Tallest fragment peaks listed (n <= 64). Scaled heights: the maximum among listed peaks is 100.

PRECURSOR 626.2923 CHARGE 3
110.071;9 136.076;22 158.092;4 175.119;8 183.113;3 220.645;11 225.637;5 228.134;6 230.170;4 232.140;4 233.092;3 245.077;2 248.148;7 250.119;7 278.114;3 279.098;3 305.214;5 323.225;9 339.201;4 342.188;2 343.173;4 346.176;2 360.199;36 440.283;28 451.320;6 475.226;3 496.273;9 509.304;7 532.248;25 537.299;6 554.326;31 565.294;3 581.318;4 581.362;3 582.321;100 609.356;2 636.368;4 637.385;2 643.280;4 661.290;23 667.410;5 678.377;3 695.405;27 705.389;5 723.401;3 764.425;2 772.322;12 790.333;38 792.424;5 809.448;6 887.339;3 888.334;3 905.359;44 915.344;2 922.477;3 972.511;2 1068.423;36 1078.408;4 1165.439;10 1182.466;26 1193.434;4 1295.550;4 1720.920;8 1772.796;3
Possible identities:
1. [+304.2071]-NYLNYDEEGDQGR (0.99)
PTMs: a TMTpro tag on the N-terminus
Monoisotopic mass: 1875.8560 Da
Precursor mass error: -0.5 ppm
Cleavages seen: 11 of 12
Protein match: Secretogranin-1 (Chgb, O35314)
Protein positions: 465-477
Organism: Rattus norvegicus
Precursor neutral mass: 1875.855 Da
Residues the ladder does not order: N1-Y2
What each peak is:
582.321 → b2
905.359 → y8
790.333 → y7
360.199 → y3
1068.423 → y9
554.326 → a2
695.405 → b3
1182.466 → y10
532.248 → y5
661.290 → y6
136.076 → imm. Y
772.322 → y7-H2O
1165.439 → y10-NH3
175.119 → y1
250.119 → internal NY-CO
228.134 → internal LN
809.448 → b4
305.214 → cleaved tag
667.410 → a3
792.424 → b4-NH3
232.140 → y2
343.173 → y3-NH3
643.280 → y6-H2O
158.092 → y1-NH3
1295.550 → y11
278.114 → internal NY
565.294 → b2-NH3
279.098 → internal YD
888.334 → y8-NH3
678.377 → b3-NH3
475.226 → y4
245.077 → internal DE
972.511 → b5
342.188 → y3-H2O

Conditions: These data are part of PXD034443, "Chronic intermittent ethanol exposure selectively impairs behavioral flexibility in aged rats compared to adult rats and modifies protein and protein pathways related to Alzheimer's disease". Organism: Rattus norvegicus. Sample details: material: hippocampus; time: young adult (8 weeks old at start); tmt mix: ethanol gavage and water gavage rats; fraction: 9. Digestion of the proteins employed trypsin. Mass spectrometer: Q Exactive HF.